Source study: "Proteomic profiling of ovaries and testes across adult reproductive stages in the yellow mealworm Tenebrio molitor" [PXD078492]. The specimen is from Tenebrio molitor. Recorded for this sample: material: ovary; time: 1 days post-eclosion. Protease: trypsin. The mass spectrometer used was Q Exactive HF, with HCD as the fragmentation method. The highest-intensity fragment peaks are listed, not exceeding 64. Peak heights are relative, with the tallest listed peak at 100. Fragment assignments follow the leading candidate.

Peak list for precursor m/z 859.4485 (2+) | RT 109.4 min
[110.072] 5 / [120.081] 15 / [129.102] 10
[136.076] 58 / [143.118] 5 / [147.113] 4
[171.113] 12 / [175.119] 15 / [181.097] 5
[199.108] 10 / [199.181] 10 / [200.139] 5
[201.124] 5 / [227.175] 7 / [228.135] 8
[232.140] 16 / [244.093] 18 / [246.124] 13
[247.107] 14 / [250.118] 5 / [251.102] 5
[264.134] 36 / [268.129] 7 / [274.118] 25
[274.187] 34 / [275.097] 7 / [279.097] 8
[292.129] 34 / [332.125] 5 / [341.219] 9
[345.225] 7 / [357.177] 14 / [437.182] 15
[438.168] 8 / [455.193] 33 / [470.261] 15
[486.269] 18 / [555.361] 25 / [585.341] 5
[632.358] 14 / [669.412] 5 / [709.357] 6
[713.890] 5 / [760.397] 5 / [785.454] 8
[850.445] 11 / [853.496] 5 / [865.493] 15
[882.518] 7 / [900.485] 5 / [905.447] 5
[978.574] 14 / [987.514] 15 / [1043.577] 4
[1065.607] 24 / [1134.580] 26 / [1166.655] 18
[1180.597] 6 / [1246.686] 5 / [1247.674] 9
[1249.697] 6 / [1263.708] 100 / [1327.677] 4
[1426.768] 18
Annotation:
mz,ion
175.119,y1
232.140,y2
345.225,y3
555.361,y5
669.412,y6
882.518,y8
438.168,b3
865.493,y8-NH3
978.574,y9-NH3
1065.607,y10-NH3
1166.655,y11-NH3
1263.708,y12-NH3
632.358,y12-NH3 2+
1426.768,y13-NH3
713.890,y13-NH3 2+
247.107,a2
850.445,parent-H2O 2+
143.118,internal LG-CO
171.113,internal LG
181.097,internal PT-H2O
199.108,internal PT
199.181,internal LL-CO
200.139,internal LN-CO
201.124,internal SL
227.175,internal LL
228.135,internal LN
136.076,Imm-Y
Suggested sequence: [Gln->pyro-Glu]-QYYPTSLNVNPLLGR
Confidence: 99%
PTMs: cyclisation to pyroglutamate on the N-terminus | Calculated mass: 1716.8835 Da | Precursor mass error: -0.6 ppm | Share of listed intensity explained: 50% | Bond coverage: 7 of 14 | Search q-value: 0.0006 | Order taken from the database: Q1-Y3, P4-L7, N8-V9, P11-L12